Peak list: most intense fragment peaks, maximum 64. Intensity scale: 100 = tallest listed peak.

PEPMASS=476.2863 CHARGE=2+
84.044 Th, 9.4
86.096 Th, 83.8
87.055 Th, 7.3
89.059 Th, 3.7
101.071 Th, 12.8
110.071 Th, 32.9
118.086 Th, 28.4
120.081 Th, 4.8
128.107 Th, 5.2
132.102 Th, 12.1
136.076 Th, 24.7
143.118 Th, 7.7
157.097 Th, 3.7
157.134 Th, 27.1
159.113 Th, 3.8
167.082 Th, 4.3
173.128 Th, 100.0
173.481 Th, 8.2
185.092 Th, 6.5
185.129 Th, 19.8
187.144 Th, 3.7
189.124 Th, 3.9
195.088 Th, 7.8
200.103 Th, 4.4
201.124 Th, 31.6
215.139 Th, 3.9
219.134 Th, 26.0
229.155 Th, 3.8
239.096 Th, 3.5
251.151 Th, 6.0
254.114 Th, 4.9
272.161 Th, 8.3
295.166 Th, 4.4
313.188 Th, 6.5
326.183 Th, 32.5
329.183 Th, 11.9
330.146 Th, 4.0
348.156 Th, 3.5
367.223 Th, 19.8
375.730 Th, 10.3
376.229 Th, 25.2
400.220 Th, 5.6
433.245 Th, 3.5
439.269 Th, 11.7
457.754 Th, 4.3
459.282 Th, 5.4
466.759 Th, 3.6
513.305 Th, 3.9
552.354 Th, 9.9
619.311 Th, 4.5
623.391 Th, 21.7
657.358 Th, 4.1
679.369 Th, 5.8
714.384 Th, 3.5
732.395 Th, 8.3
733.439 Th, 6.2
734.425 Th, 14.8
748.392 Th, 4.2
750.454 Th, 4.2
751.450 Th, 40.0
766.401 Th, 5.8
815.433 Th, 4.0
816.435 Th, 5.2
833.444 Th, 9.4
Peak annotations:
132.102: y1 +L
189.124: y2 +G
326.183: y3 +H
439.269: y4 +I
552.354: y5 +L
623.391: y6 +A
751.450: y7 +Q
376.229: y7^2+
201.124: b2 +SI
329.183: b3 +Q
400.220: b4 +A
513.305: b5 +L
734.425: y7-17
173.128: a2
195.088: int(HG)
200.103: int(QA)
251.151: int(IH)
313.188: int(IQA)
84.044: immonium Q-17
86.096: immonium L/I
101.071: immonium Q
110.071: immonium H
Top candidate: SIQALIHGL, almost certain
Modified residues: none | Chemical formula: C43H74N12O12 | Theoretical neutral mass: 950.5549 Da | Precursor error: +3.3 ppm | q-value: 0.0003 | Protein's organism: Homo sapiens
Likely also present: ALSPSYLTV (2+), giving y1 118.086, b2 185.129, y2 219.134, b3 272.161, b6 619.311, y6 679.369, b7 732.395, y7 766.401, b8 833.444

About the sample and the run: Sampled organism(s): Homo sapiens. The sample: run type: fraction series; strain: SK-N-MC expressing HLA-A*02:01; material: cells; health: Ewing sarcoma; treatment: interferon gamma; dose: 100 IU/mL; time: 24 h; extract: HLA class I peptides (bb7.2 immunoprecipitation); fraction: 2. No protease was used to prepare these peptides. Tandem mass spectra were obtained on Orbitrap Fusion by means of HCD fragmentation.